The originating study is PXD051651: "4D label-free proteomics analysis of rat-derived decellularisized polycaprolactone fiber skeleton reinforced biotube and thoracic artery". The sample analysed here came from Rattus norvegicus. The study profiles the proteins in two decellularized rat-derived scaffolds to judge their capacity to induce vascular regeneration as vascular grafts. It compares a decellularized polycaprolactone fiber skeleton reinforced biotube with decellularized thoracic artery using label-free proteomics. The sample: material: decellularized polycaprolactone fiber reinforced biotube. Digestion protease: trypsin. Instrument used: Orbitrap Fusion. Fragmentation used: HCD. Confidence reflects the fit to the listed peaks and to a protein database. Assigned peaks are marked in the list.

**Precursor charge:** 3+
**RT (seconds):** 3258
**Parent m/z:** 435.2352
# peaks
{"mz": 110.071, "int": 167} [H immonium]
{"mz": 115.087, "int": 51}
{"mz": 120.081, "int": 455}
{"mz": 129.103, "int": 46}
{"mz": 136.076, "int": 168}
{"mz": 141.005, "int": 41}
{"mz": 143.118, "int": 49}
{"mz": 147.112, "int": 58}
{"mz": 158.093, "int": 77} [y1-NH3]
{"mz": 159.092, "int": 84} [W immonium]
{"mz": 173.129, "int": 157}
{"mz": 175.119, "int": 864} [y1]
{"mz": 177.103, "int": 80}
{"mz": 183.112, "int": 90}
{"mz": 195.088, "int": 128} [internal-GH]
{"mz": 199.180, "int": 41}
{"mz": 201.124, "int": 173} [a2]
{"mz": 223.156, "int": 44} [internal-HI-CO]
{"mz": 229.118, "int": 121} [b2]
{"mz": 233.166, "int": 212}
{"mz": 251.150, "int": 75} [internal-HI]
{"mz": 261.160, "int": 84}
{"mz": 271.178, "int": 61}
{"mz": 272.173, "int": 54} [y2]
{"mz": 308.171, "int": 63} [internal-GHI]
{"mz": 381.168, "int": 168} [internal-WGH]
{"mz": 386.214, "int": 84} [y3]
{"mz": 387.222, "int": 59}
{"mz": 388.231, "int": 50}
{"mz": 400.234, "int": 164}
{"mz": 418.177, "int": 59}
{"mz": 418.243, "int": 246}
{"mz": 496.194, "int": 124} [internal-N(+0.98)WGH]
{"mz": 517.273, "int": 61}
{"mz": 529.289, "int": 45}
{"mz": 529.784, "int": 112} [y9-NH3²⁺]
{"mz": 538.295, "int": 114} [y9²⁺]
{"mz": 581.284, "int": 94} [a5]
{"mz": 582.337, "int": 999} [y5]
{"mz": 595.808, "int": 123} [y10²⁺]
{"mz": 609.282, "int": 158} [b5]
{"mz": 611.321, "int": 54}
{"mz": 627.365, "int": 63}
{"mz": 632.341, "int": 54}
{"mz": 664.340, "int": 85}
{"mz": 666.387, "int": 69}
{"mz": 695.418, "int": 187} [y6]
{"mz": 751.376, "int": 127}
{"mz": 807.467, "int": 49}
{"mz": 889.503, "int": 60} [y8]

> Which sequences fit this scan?
  LN(+0.98)WGHIPVNPR 0.99

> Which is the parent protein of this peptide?
Heparan sulfate proteoglycan 2 (Hspg2, F1LTJ5), residues 458 to 468.

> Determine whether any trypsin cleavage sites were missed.
Zero missed sites.

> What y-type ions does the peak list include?
y1, y2, y3, y5, y6, y8, y9 and y10.

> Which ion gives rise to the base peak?
The ion observed at m/z 582.337 is y5. It represents the last 5 residues (PVNPR), charge 1+.